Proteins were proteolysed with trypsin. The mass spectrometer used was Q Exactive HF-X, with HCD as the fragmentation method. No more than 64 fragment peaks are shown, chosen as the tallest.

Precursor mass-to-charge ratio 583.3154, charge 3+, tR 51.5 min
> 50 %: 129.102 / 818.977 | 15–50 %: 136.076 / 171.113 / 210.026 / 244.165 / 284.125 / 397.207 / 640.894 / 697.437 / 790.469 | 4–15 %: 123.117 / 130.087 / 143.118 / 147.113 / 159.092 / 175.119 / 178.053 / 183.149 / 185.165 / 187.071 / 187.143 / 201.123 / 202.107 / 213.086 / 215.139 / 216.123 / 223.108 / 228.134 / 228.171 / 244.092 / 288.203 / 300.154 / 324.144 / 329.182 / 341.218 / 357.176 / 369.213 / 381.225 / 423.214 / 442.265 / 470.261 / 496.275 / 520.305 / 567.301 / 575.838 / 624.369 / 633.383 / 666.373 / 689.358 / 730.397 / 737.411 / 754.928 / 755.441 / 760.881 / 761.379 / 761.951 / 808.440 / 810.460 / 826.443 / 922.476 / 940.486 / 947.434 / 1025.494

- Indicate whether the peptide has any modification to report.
  No.

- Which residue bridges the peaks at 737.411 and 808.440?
  The observed gap, 71.029, agrees with the residue mass of alanine (A), 71.037.

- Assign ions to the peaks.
  147.113 y1 +K
244.165 y2 +P
381.225 y3 +H
567.301 y4 +W
666.373 y5 +V
737.411 y6 +A
369.213 y6++
808.440 y7 +A
922.476 y8 +N
1025.494 y9 +C
760.881 y14++
228.171 b2 +VK
624.369 b6
826.443 b8 +VC
940.486 b9 +N
129.102 y1-H2O
130.087 y1-NH3
159.092 W immonium
761.379 y14++ 13C

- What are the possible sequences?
  - VKPDALVCNAAVWHPK: confident, 99%